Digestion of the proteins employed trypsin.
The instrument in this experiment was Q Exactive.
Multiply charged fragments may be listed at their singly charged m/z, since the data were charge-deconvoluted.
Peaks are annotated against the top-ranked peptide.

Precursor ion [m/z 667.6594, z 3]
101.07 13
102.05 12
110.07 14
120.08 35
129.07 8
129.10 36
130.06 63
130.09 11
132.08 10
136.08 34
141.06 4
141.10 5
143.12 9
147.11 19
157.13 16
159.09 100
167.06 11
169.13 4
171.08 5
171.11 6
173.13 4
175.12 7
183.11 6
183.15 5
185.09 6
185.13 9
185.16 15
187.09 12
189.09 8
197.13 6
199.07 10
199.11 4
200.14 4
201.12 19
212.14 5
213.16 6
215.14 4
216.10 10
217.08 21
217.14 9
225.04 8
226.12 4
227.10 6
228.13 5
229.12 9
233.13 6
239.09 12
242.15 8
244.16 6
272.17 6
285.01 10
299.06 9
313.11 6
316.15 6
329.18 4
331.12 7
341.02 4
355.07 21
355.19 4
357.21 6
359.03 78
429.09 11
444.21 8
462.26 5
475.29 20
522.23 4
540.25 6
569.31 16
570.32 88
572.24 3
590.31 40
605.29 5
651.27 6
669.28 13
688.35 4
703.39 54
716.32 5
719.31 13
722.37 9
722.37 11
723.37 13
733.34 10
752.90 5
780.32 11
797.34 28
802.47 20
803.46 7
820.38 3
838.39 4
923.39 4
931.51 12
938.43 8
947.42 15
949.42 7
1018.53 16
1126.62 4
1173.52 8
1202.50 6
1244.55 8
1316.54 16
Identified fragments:
ion	m/z
immonium W	159.09
y6	703.39
y5	590.31
y1-H2O	129.10
immonium Y	136.08
b6	797.34
y4	475.29
y7	802.47
y1	147.11
y9	1018.53
b5	669.28
immonium Q	101.07
y8	931.51
immonium E	102.05
y1-NH3	130.09
b6-NH3	780.32
y12-H2O++	722.37
int IDTN	444.21
int DTN	331.12
b5-H2O	651.27
int DTN-H2O	313.11
b4	540.25
int SEV	316.15
y3-NH3	357.21
b2-CH4SO	212.14
b4-H2O	522.23
int TNL	329.18
Possible peptides:
- KM[Oxidation]TYEQWSEVIDTNLK [99%]
Calculated monoisotopic mass: 1999.9561 Da
Intensity explained: 38%
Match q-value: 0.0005
Neutral mass: 1999.956 Da
Order taken from the database: K1-Y4, T13-L15